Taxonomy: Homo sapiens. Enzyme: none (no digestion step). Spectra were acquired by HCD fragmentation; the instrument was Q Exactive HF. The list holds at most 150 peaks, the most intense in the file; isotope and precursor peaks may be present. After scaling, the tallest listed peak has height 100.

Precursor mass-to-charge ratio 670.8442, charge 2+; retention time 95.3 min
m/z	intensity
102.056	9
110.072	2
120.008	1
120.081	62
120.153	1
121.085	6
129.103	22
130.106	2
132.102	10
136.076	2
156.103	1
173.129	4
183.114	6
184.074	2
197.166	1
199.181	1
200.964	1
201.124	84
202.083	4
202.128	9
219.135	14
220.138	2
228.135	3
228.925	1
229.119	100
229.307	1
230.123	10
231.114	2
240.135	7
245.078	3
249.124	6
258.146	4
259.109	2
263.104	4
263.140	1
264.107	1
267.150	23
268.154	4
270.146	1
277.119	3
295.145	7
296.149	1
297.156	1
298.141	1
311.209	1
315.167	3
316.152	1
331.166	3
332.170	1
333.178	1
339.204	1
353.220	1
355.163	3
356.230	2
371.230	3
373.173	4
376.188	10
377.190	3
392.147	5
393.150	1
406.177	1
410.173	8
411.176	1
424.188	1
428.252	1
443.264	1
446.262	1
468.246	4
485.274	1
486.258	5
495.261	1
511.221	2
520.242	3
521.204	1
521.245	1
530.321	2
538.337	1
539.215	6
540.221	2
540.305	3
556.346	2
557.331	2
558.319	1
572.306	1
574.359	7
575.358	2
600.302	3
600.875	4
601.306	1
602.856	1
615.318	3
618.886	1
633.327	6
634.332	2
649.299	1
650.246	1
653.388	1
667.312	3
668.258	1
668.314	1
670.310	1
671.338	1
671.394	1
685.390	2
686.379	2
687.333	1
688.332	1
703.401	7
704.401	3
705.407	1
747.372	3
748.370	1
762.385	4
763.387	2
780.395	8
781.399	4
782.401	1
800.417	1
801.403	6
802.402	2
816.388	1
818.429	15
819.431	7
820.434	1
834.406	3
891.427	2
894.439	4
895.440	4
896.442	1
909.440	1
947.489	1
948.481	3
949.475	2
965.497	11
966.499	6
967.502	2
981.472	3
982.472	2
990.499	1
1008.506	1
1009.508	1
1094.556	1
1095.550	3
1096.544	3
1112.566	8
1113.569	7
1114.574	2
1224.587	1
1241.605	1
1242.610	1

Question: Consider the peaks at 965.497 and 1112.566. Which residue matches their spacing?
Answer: Gap of 147.069 observed, consistent with residue mass 147.068 for phenylalanine (F).

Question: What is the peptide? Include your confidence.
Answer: VEFFDEKLNSL
Probability correct: 99%

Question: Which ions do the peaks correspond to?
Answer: 102.056 is E immonium | 120.081 is F immonium | 121.085 is F immonium isotope | 132.102 is y1 | 184.074 is int NS-H2O | 201.124 is a2 | 202.083 is int NS | 202.128 is a2 isotope | 219.135 is y2 | 220.138 is y2 isotope | 228.135 is int LN | 229.119 is b2 | 230.123 is b2 isotope | 240.135 is int EK-H2O | 245.078 is int DE | 249.124 is int EF-CO | 258.146 is int EK | 259.109 is int EF-H2O | 263.104 is int FD | 264.107 is int FD isotope | 267.150 is int FF-CO | 268.154 is int FF-CO isotope | 277.119 is int EF | 295.145 is int FF | 296.149 is int FF isotope | 315.167 is y3-H2O | 316.152 is y3-NH3 | 333.178 is y3 | 353.220 is int EKL-H2O | 355.163 is int DEK-H2O | 356.230 is int KLN | 371.230 is int EKL | 373.173 is int DEK | 376.188 is b3 | 377.190 is b3 isotope | 392.147 is int FDE | 393.150 is int FDE isotope | 406.177 is int EFF-H2O | 410.173 is int FFD | 411.176 is int FFD isotope | 424.188 is int EFF | 428.252 is y4-H2O | 443.264 is int KLNS | 446.262 is y4 | 485.274 is int EKLN | 486.258 is int DEKL | 520.242 is int FDEK | 521.245 is int FDEK isotope | 539.215 is int EFFD | 540.221 is int EFFD isotope | 556.346 is y5-H2O | 557.331 is y5-NH3 | 574.359 is y5 | 575.358 is y5 isotope | 685.390 is y6-H2O | 686.379 is y6-NH3 | 703.401 is y6 | 704.401 is y6 isotope | 705.407 is y6 2nd isotope | 800.417 is y7-H2O | 801.403 is y7-NH3 | 802.402 is y7-NH3 isotope | 818.429 is y7 | 819.431 is y7 isotope | 820.434 is y7 2nd isotope | 947.489 is y8-H2O | 965.497 is y8 | 966.499 is y8 isotope | 967.502 is y8 2nd isotope | 990.499 is b8-H2O | 1008.506 is b8 | 1009.508 is b8 isotope | 1094.556 is y9-H2O | 1112.566 is y9 | 1113.569 is y9 isotope | 1114.574 is y9 2nd isotope | 1224.587 is y10-NH3 | 1241.605 is y10 | 1242.610 is y10 isotope